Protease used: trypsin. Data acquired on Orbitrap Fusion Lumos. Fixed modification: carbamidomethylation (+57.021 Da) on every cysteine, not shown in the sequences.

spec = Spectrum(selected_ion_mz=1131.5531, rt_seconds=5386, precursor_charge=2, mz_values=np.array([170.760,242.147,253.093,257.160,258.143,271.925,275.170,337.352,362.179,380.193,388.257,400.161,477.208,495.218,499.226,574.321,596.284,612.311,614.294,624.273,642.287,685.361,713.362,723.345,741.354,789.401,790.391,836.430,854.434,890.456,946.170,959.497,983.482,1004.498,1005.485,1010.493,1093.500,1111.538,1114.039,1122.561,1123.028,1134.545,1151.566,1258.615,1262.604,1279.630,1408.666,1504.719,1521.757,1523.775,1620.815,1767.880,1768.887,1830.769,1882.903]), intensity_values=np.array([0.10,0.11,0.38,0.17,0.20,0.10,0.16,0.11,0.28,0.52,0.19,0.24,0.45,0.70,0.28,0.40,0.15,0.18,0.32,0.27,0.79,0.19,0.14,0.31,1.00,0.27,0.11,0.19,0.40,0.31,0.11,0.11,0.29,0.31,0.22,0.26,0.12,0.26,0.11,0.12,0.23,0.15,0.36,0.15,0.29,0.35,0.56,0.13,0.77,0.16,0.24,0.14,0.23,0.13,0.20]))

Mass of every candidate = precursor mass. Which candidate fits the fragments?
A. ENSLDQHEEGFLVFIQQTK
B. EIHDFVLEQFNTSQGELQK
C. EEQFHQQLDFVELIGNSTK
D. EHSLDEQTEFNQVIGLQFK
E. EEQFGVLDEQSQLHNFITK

Option B: EIHDFVLEQFNTSQGELQK.

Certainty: 99%
What each peak is: [(275.170, "y(2) +QK"), (388.257, "y(3) +L"), (574.321, "y(5) +GE"), (789.401, "y(7) +SQ"), (890.456, "y(8) +T"), (1004.498, "y(9) +N"), (1151.566, "y(10) +F"), (1279.630, "y(11) +Q"), (1408.666, "y(12) +E"), (1521.757, "y(13) +L"), (1620.815, "y(14) +V"), (1767.880, "y(15) +F"), (1882.903, "y(16) +D"), (1010.493, "y(17)(2+) +H"), (380.193, "b(3) +EIH"), (495.218, "b(4) +D"), (642.287, "b(5) +F"), (741.354, "b(6) +V"), (854.434, "b(7) +L"), (983.482, "b(8) +E"), (1111.538, "b(9) +Q"), (1258.615, "b(10) +F"), (257.160, "y(2)-H2O"), (258.143, "y(2)-NH3"), (1134.545, "y(10)-NH3"), (1262.604, "y(11)-NH3"), (1504.719, "y(13)-NH3"), (362.179, "b(3)-H2O"), (477.208, "b(4)-H2O"), (624.273, "b(5)-H2O"), (723.345, "b(6)-H2O"), (836.430, "b(7)-H2O"), (614.294, "a(5)"), (713.362, "a(6)"), (1122.561, "precursor-H2O(2+)"), (1123.028, "precursor-NH3(2+)"), (242.147, "internal-LQ"), (253.093, "internal-HD"), (400.161, "internal-HDF"), (499.226, "internal-HDFV"), (1768.887, "y(15) 13C")]